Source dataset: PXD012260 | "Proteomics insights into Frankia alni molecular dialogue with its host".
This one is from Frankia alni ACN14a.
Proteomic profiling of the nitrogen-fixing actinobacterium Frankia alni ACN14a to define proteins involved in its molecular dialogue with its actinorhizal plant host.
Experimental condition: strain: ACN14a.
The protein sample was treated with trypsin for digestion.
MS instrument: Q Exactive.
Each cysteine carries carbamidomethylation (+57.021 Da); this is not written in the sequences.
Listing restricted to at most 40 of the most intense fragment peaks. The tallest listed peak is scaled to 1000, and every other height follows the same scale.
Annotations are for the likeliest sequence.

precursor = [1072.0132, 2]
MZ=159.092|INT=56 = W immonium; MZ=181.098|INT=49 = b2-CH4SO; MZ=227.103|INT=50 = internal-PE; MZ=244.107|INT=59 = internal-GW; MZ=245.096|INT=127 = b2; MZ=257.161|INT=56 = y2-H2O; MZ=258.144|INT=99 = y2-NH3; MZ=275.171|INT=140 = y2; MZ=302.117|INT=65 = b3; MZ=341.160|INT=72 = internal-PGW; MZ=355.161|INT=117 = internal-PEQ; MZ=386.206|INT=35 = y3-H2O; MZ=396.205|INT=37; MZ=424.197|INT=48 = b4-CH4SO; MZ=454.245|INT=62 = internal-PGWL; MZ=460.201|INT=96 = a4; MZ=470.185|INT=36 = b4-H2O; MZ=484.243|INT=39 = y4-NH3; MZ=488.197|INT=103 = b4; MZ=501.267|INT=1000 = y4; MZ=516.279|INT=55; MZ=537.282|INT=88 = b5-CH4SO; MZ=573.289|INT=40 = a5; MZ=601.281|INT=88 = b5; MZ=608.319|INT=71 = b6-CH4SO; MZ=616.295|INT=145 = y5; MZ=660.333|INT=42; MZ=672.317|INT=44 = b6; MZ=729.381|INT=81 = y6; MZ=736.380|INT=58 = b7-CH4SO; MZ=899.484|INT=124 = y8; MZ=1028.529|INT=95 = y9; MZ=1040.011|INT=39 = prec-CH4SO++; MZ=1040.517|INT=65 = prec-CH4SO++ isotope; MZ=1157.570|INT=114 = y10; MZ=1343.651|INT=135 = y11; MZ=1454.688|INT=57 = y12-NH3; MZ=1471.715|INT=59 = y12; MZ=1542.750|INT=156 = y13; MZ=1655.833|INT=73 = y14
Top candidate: M[+15.9949]PGWLAQWEEGLLDPEQK
Confidence: confident, 98%
Alternative assignments: none
Elemental formula: C97H143N23O30S | Calculated monoisotopic mass: 2142.0092 Da | Intensity explained: 97% | Bonds covered: 13 of 17 | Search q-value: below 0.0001 | Protein match: Citrate synthase (gltA, Q0RUE9) | Protein positions: 391-408